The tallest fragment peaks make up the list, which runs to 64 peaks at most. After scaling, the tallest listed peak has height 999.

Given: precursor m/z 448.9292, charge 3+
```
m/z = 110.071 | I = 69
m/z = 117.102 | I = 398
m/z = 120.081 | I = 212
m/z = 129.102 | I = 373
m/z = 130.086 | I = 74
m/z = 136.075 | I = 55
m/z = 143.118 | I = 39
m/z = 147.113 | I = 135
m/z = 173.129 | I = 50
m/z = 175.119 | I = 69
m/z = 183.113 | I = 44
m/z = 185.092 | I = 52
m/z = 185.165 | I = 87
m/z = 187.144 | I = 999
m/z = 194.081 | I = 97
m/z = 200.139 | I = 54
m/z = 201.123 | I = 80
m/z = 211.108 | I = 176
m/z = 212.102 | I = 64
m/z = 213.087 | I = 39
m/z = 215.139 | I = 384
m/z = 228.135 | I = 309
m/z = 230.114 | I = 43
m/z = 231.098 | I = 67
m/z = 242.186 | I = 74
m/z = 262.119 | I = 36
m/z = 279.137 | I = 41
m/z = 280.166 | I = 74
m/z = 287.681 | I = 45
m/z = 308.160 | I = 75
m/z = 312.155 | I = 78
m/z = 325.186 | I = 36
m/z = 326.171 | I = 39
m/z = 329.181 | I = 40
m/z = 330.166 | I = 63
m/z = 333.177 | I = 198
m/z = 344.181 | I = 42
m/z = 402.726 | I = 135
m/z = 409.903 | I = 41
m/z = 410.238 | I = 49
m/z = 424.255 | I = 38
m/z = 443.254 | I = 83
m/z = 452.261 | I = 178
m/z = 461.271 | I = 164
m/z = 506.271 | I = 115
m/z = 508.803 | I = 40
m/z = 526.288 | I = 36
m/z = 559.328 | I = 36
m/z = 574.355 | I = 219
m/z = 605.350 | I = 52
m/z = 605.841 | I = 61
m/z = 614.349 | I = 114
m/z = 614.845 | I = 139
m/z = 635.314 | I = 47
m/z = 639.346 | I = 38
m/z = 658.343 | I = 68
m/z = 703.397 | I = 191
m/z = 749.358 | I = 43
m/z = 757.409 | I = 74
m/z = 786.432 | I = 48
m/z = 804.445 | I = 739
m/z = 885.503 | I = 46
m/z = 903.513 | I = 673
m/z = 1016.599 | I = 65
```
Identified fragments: {"129.102": "y1-H2O+", "130.086": "y1-NH3+", "147.113": "y1+", "173.129": "int(VT-CO)", "183.113": "int(VT-H2O)", "187.144": "int(TI-CO)", "200.139": "a2+", "201.123": "int(VT)", "211.108": "b2-NH3+", "212.102": "int(QT-H2O)", "213.087": "int(TE-H2O)", "215.139": "int(TI)", "228.135": "b2+", "230.114": "int(QT)", "231.098": "int(TE)", "242.186": "int(LK)", "287.681": "y5++", "312.155": "b3-NH3+", "326.171": "int(TEL-H2O)", "329.181": "b3+", "330.166": "int(VTE)", "333.177": "y3+", "344.181": "int(TEL)", "402.726": "y7++", "424.255": "b4-H2O+", "443.254": "parent-NH3+++", "452.261": "y8++", "461.271": "y4+", "508.803": "y9++", "559.328": "y10++", "574.355": "y5+", "614.349": "y11-H2O++", "614.845": "y11-NH3++", "703.397": "y6+", "786.432": "y7-H2O+", "804.445": "y7+", "885.503": "y8-H2O+", "903.513": "y8+", "1016.599": "y9+"}
Matches: {"VQTIVTELKGEK": "confident"}
Elemental formula: C59H105N15O20
Calculated mass: 1343.7660 Da
Share of listed intensity explained: 76%
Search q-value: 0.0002
Observed mass: 1343.766 Da
Residues the ladder does not order: V1-Q2, G10-E11

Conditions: Digestion enzyme: trypsin. Acquisition details: instrument Orbitrap Exploris 480, fragmentation HCD.